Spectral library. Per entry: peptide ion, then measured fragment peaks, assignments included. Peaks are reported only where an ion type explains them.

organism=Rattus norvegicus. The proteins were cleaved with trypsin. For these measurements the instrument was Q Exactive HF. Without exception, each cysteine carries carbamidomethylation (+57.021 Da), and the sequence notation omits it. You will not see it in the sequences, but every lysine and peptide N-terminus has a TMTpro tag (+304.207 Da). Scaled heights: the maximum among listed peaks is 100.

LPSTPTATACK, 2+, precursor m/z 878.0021
305.2146=27 whole tag
390.3038=36 a1
418.2986=100 b1
451.3201=18 y1
602.3837=8 b3
611.3505=19 y2
675.4363=5 a4
682.3882=17 y3
685.4207=5 b4-H2O
703.4311=16 b4
783.4355=12 y4
854.4742=14 y5
955.5179=3 y6
1034.5684=3 y7-H2O
1052.5734=55 y7
1073.6194=4 b8
1135.6102=3 y8-H2O
1144.6550=3 b9
1153.6218=8 y8
1319.6967=7 y10-H2O
1337.7065=83 y10
1754.9948=66 p
Confidence in the match: 0.99

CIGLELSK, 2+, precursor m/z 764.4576
305.2147=56 whole tag
437.2503=20 a1
451.3201=73 y1
465.2450=100 b1
538.3523=82 y2
550.3351=21 a2
578.3295=44 b2
635.3517=52 b3
651.4367=60 y3
720.4410=27 a4
748.4356=59 b4
780.4793=49 y4
849.4860=14 a5
877.4775=48 b5
950.5850=27 y6
990.5630=27 b6
1063.6683=44 y7
1077.5948=33 b7
Confidence in the match: 0.99

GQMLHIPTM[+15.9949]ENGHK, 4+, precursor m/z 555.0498
110.0712=100 H immonium
223.1554=11 int LH-CO
251.1504=7 int LH
305.2145=6 whole tag
435.7412=3 y5-H2O++
451.3201=26 y1
475.1860=2 int PTM[+15.9949]E
490.2947=25 b2
588.3792=16 y2
593.3402=6 a3
608.3088=3 y8-H2O++
621.3351=48 b3
645.4008=11 y3
706.4247=11 a4
734.4194=90 b4
759.4441=9 y4
843.4832=17 a5
871.4778=45 b5
888.4860=4 y5
956.5667=5 a6
971.5237=8 y6-CH4SO
984.5627=9 b6
1035.5229=4 y6
1072.5712=7 y7-CH4SO
1136.5692=5 y7
1164.6503=2 b8-H2O
1169.6239=45 y8-CH4SO
1182.6650=2 b8
1216.5967=6 y8-NH3
1233.6219=27 y8
1282.7081=5 y9-CH4SO
1346.7061=5 y9
Confidence in the match: 0.99

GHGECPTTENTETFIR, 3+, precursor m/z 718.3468
110.0713=20 H immonium
158.0924=6 y1-NH3
175.1190=18 y1
305.2149=8 whole tag
347.1017=4 int GEC
362.2360=15 b1
435.2715=4 y3
471.2998=10 a2
499.2951=53 b2
536.3196=19 y4
556.3163=48 b3
657.3641=35 a4
665.3622=14 y5
685.3590=100 b4
766.4091=21 y6
817.3947=57 a5
845.3896=92 b5
863.4260=8 y7-NH3
880.4520=46 y7
942.4434=5 b6
991.4871=6 y8-H2O
992.4743=7 y8-NH3
1009.4950=47 y8
1025.4803=17 b7-H2O
1043.4902=6 b7
1093.5205=7 y9-NH3
1110.5435=62 y9
1126.5284=5 b8-H2O
1193.5728=9 y10-H2O
1211.5907=37 y10
1290.6270=21 y11-H2O
1308.6439=83 y11
1468.6742=15 y12
Confidence in the match: 0.99